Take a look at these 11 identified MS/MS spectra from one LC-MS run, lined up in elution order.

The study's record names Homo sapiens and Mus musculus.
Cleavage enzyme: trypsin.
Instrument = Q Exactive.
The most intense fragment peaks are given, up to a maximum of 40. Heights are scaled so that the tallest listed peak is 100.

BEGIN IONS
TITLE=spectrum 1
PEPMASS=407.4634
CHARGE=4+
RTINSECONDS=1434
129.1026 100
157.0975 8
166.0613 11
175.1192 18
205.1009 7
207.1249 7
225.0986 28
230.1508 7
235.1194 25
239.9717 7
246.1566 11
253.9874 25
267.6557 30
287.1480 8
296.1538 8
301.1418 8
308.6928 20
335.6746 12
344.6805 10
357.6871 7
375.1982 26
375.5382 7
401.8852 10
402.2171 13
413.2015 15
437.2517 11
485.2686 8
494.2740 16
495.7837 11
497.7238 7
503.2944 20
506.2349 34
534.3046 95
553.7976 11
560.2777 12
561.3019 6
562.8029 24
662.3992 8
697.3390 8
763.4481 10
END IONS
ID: RSASASHQADIKEAR
Assignment confidence: 0.99
Runners-up: none
Peak labels:
| m/z | ion |
|---|---|
| 506.2349 | b10^2 |
| 375.1982 | y3 |
| 308.6928 | y5^2 |
| 503.2944 | y4 |
| 175.1192 | y1 |
| 413.2015 | b8^2 |
| 560.2777 | b6 |
| 246.1566 | y2 |
| 697.3390 | b7 |
| 497.7238 | b10-NH3^2 |

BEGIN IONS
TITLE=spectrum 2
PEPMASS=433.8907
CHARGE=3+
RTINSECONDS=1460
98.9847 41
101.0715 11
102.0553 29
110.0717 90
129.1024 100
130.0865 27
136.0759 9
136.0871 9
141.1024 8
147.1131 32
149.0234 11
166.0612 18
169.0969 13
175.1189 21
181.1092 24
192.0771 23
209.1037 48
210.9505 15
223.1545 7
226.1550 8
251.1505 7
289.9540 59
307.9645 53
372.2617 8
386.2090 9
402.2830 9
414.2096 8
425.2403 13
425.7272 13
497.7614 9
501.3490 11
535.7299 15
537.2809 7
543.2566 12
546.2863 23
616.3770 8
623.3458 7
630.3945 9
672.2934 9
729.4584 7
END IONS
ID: AHPAYHSFNKK
Assignment confidence: 0.90
Runners-up: none
Peak labels:
| m/z | ion |
|---|---|
| 129.1024 | y1-H2O |
| 110.0717 | immonium H |
| 209.1037 | b2 |
| 147.1131 | y1 |
| 130.0865 | y1-NH3 |
| 181.1092 | a2 |
| 546.2863 | y9^2 |
| 136.0759 | immonium Y |
| 497.7614 | y8^2 |
| 537.2809 | y9-H2O^2 |

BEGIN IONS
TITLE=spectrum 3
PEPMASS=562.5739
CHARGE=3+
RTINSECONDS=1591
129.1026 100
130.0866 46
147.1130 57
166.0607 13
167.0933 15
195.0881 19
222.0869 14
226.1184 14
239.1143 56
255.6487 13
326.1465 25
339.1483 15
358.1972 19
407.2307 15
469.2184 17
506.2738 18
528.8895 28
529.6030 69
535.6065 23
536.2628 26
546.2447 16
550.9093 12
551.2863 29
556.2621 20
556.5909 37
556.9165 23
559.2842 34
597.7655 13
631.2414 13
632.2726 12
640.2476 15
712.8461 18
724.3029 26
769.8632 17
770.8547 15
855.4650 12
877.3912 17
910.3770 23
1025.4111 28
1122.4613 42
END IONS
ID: THSTHPDDEDSGPYK
Assignment confidence: 0.99
Runners-up: none
Peak labels:
| m/z | ion |
|---|---|
| 129.1026 | y1-H2O |
| 147.1130 | y1 |
| 239.1143 | b2 |
| 130.0866 | y1-NH3 |
| 1122.4613 | y10 |
| 551.2863 | y5 |
| 1025.4111 | y9 |
| 528.8895 | y14^3 |
| 724.3029 | y13^2 |
| 326.1465 | b3 |
| 910.3770 | y8 |
| 546.2447 | b5-H2O |
| 407.2307 | y3 |
| 640.2476 | b12^2 |
| 631.2414 | b12-H2O^2 |

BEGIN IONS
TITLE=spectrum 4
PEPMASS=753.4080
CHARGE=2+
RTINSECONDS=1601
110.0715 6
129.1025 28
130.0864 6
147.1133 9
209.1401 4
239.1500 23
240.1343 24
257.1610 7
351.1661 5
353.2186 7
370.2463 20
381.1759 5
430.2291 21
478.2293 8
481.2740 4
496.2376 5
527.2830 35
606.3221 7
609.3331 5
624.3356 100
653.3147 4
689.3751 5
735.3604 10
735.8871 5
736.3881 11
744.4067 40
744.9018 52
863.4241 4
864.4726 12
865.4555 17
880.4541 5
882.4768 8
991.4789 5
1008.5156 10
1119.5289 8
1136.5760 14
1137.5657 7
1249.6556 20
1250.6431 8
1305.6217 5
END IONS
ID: QKIQQQQPPPGEK
Assignment confidence: 0.99
Runners-up: none
Peak labels:
| m/z | ion |
|---|---|
| 624.3356 | y6 |
| 744.9018 | precursor-NH3^2 |
| 744.4067 | precursor-H2O^2 |
| 527.2830 | y5 |
| 129.1025 | y1-H2O |
| 240.1343 | b2-NH3 |
| 239.1500 | b2-H2O |
| 430.2291 | y4 |
| 1249.6556 | y11 |
| 370.2463 | b3 |
| 865.4555 | b7-NH3 |
| 1136.5760 | y10 |
| 864.4726 | b7-H2O |
| 735.3604 | y7-NH3 |
| 1008.5156 | y9 |
| 147.1133 | y1 |
| 882.4768 | b7 |
| 1119.5289 | y10-NH3 |
| 478.2293 | int. PPPGE |
| 606.3221 | y6-H2O |
| 353.2186 | b3-NH3 |
| 257.1610 | b2 |
| 130.0864 | y1-NH3 |
| 381.1759 | int. PPGE |
| 880.4541 | y8 |
| 609.3331 | b5-NH3 |
| 991.4789 | y9-NH3 |
| 689.3751 | y12^2 |
| 481.2740 | b4-NH3 |
| 863.4241 | y8-NH3 |

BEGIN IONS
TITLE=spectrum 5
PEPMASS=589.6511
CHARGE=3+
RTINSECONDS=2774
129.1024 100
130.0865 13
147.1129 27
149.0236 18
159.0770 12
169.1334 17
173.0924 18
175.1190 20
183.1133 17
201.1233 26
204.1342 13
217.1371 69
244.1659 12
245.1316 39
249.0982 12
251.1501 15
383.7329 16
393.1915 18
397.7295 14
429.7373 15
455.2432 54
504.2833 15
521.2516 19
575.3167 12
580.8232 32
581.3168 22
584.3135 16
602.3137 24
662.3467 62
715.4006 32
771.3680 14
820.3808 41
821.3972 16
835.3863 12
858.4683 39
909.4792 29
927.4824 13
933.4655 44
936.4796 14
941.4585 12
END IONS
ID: SPKRDPIDPVSAGASAAK
Assignment confidence: 0.90
Runners-up: none
Peak labels:
| m/z | ion |
|---|---|
| 129.1024 | y1-H2O |
| 662.3467 | y8 |
| 455.2432 | b8^2 |
| 858.4683 | y10 |
| 909.4792 | b8 |
| 147.1129 | y1 |
| 201.1233 | y2-NH3 |
| 584.3135 | b5 |
| 504.2833 | y6 |
| 429.7373 | y10^2 |
| 397.7295 | b7^2 |
| 130.0865 | y1-NH3 |
| 575.3167 | y7 |

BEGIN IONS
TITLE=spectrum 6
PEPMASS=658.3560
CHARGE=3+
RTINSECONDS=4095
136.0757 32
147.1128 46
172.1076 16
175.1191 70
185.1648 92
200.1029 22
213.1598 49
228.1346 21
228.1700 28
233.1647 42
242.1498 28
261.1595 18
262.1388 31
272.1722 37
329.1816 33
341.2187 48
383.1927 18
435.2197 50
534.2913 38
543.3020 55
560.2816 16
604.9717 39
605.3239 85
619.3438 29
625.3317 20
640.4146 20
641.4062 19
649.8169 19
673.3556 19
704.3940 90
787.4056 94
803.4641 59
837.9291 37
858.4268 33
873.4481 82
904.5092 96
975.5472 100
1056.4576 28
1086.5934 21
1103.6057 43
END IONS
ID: VKATPMPSRPSTTPFIDK
Assignment confidence: 0.90
Runners-up: none
Peak labels:
| m/z | ion |
|---|---|
| 787.4056 | y14^2 |
| 873.4481 | y16^2 |
| 147.1128 | y1 |
| 837.9291 | y15^2 |
| 262.1388 | y2 |
| 619.3438 | y5 |
| 228.1700 | b2 |
| 625.3317 | y17^3 |
| 673.3556 | y12^2 |
Probably mixed in: VLQATVVAVGSGSK (2+), giving b2 213.1598, b3 341.2187, y5 435.2197, y6 534.2913, y7 605.3239, y8 704.3940, y9 803.4641, y10 904.5092, y11 975.5472, y12 1103.6057

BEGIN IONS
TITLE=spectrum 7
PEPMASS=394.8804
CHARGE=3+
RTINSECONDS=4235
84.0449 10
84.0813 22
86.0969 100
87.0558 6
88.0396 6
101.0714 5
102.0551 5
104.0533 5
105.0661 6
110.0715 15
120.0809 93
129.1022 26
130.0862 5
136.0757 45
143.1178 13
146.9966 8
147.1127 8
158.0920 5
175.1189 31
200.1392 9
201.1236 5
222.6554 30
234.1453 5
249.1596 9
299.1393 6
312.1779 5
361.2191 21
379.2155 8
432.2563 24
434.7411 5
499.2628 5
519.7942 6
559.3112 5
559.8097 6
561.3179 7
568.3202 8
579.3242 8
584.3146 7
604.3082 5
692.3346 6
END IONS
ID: NDKVFFASVR
Assignment confidence: 0.90
Runners-up: none
Peak labels:
| m/z | ion |
|---|---|
| 120.0809 | immonium F |
| 175.1189 | y1 |
| 432.2563 | y4 |
| 84.0813 | immonium K-NH3 |
| 361.2191 | y3 |
| 579.3242 | y5 |
| 561.3179 | y5-H2O |
| 87.0558 | a1 |
| 88.0396 | immonium D |
| 604.3082 | b5 |
| 158.0920 | y1-NH3 |

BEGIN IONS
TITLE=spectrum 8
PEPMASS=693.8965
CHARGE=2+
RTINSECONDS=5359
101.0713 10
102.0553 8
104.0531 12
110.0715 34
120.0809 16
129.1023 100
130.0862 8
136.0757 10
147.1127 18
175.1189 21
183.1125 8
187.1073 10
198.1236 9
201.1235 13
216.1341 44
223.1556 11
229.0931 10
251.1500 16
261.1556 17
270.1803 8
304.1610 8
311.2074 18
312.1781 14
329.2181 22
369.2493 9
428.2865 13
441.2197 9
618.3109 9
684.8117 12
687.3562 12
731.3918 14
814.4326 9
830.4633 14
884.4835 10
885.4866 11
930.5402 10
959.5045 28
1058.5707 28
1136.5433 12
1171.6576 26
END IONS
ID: SKLVEVIEEVNK
Assignment confidence: 0.99
Runners-up: none
Peak labels:
| m/z | ion |
|---|---|
| 129.1023 | y1-H2O |
| 216.1341 | b2 |
| 1058.5707 | y9 |
| 959.5045 | y8 |
| 1171.6576 | y10 |
| 329.2181 | b3 |
| 311.2074 | b3-H2O |
| 147.1127 | y1 |
| 261.1556 | y2 |
| 731.3918 | y6 |
| 830.4633 | y7 |
| 428.2865 | b4 |
| 618.3109 | y5 |
| 198.1236 | b2-H2O |
| 102.0553 | immonium E |
| 130.0862 | y1-NH3 |

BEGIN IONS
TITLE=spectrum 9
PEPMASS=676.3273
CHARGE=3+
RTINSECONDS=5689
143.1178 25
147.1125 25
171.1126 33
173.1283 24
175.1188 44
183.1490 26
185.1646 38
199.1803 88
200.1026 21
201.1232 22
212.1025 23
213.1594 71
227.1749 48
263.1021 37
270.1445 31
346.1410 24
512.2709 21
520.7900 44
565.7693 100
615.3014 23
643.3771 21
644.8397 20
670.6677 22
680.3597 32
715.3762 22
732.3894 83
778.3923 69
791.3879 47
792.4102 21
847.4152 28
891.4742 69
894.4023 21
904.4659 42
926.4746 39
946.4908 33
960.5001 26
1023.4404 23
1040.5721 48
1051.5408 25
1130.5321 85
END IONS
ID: FDTFSSLVPEDSPHVGHR
Assignment confidence: 0.90
Runners-up: none
Peak labels:
| m/z | ion |
|---|---|
| 565.7693 | y10^2 |
| 1130.5321 | y10 |
| 175.1188 | y1 |
| 263.1021 | b2 |
| 346.1410 | b3-H2O |
| 615.3014 | y11^2 |

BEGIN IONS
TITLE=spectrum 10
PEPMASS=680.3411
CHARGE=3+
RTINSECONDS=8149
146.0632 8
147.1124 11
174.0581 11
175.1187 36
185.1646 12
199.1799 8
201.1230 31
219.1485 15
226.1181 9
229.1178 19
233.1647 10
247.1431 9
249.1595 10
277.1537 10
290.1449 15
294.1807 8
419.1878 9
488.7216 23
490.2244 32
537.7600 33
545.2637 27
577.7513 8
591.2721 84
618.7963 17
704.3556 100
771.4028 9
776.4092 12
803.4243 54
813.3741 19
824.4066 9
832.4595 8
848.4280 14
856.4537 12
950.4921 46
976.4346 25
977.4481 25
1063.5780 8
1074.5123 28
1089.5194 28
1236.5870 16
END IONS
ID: KMHGDLMYLFVITAEDR
Assignment confidence: 0.99
Runners-up: none
Peak labels:
| m/z | ion |
|---|---|
| 704.3556 | y6 |
| 591.2721 | y5 |
| 803.4243 | y7 |
| 950.4921 | y8 |
| 175.1187 | y1 |
| 490.2244 | y4 |
| 201.1230 | int. DL-CO |
| 1089.5194 | b9 |
| 545.2637 | b9^2 |
| 976.4346 | b8 |
| 488.7216 | b8^2 |
| 813.3741 | b7 |
| 229.1178 | int. DL |
| 618.7963 | b10^2 |
| 1236.5870 | b10 |
| 290.1449 | y2 |
| 219.1485 | int. FV-CO |
| 277.1537 | int. YL |
| 249.1595 | int. YL-CO |
| 419.1878 | y3 |
| 247.1431 | int. FV |
| 1063.5780 | y9 |

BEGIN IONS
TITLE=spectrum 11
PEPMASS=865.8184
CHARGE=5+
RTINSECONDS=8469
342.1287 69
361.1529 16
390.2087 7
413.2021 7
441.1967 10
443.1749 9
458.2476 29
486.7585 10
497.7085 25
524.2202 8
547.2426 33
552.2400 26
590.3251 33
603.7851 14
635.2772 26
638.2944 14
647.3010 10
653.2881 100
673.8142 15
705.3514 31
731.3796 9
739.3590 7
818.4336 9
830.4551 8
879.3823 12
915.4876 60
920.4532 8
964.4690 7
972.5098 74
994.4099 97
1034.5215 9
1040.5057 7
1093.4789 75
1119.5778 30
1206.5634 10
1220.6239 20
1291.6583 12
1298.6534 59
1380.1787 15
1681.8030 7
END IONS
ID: HGEEVTPEDVLSAAMYPDVFAHFKDFTATFGPLDSLNTR
Assignment confidence: 0.90
Runners-up: none
Peak labels:
| m/z | ion |
|---|---|
| 653.2881 | b6 |
| 994.4099 | b9 |
| 1093.4789 | b10 |
| 972.5098 | y9 |
| 342.1287 | int. PED |
| 915.4876 | y8 |
| 1298.6534 | y23^2 |
| 547.2426 | b10^2 |
| 590.3251 | y5 |
| 705.3514 | y6 |
| 1119.5778 | y10 |
| 458.2476 | y8^2 |
| 552.2400 | b5 |
| 635.2772 | b6-H2O |
| 497.7085 | b9^2 |
| 1220.6239 | y11 |
| 361.1529 | int. SAAM |
| 673.8142 | b13-H2O^2 |
| 1380.1787 | y24^2 |
| 638.2944 | b12-H2O^2 |
| 603.7851 | b11^2 |
| 1291.6583 | y12 |
| 879.3823 | b8 |
| 486.7585 | y9^2 |
| 647.3010 | b12^2 |
| 1206.5634 | b11 |
| 441.1967 | int. PEDV |
| 443.1749 | int. TPED |
| 818.4336 | y7 |
| 920.4532 | y24^3 |
| 413.2021 | int. PLDS |
| 390.2087 | y3 |
| 1040.5057 | y28^3 |